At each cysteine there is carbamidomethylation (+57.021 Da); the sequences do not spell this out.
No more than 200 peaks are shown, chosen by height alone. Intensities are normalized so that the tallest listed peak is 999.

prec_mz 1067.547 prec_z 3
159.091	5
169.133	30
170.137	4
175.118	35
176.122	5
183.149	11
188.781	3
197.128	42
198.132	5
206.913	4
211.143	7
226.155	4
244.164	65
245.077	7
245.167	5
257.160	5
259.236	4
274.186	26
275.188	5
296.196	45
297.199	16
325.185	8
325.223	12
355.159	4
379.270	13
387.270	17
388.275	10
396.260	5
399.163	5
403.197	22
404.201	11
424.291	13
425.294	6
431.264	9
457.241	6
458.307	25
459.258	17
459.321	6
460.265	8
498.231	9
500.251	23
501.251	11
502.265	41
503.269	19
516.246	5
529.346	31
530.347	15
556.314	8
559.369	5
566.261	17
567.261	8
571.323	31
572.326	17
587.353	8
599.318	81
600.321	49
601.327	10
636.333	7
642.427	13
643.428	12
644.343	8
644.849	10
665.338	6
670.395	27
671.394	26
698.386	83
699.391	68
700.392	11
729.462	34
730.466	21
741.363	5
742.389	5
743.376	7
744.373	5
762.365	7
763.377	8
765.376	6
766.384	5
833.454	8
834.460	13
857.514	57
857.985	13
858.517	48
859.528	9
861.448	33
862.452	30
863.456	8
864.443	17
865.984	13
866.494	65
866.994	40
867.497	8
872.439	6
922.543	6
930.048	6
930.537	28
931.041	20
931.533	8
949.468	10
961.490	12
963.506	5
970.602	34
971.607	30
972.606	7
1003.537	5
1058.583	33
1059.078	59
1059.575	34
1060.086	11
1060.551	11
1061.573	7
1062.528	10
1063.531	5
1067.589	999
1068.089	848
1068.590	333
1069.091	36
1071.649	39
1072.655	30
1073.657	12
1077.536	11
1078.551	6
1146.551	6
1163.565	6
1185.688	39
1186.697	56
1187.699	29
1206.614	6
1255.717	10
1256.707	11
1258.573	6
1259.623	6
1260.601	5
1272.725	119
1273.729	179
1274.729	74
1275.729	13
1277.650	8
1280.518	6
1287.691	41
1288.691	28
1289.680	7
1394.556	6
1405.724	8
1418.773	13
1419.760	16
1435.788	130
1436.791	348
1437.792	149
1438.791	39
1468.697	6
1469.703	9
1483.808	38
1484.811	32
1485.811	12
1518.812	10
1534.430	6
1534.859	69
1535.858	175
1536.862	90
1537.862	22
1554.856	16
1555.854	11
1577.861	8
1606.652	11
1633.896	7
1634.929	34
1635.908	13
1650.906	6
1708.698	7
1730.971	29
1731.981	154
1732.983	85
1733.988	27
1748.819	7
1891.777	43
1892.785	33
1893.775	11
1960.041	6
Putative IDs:
1. DFKLSDALAVEDDQVAPVPLNVVETSSSVR (fairly confident, 90%)
PTMs: none
Chemical formula: C139H226N36O50
Calculated mass: 3199.6249 Da
Bonds covered: 13 of 29
From protein: Kinectin (KTN1, Q86UP2)
Taxon: Homo sapiens
Observed mass: 3199.619 Da
Order not fixed by the main ion series: D1-K3, L4-A9, E11-V15, P17-V18, P19-L20, T25-S28
Assigned peaks:
1287.691: y_12
1483.808: y_14
175.118: y_1
1484.811: y_14+i
1288.691: y_12+i
274.186: y_2
864.443: y_8
1554.856: y_15
1635.908: y_16-H2O
961.490: b_9
1485.811: y_14+2i
1555.854: y_15+i
1060.551: b_10
1077.536: y_10
644.849: y_12^2+i
1062.528: b_20^2
644.343: y_12^2
1405.724: y_27^2
636.333: y_6
765.376: y_7
872.439: b_8-H2O
766.384: y_7+i
257.160: y_2-NH3
275.188: y_2+i
176.122: y_1+i
963.506: y_9

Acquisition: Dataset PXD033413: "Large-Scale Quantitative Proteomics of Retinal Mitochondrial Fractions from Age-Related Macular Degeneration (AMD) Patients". organism=Homo sapiens. Label-free quantitative proteomics of organelle (mitochondria)-enriched fractions of retinal pigment epithelium from human donor eyes, comparing donors without AMD (Minnesota Grading System stage 1) with donors with early AMD (stage 2). The aim is to find dysregulation of the RPE mitochondrial proteome during the transition from healthy aging to early AMD. Conditions of this sample: material: retinal pigment epithelium, organelle-enriched fraction; clinical group: no AMD (Minnesota Grading System stage 1). The digest was prepared with trypsin. Tandem mass spectra were obtained on Orbitrap Fusion Lumos.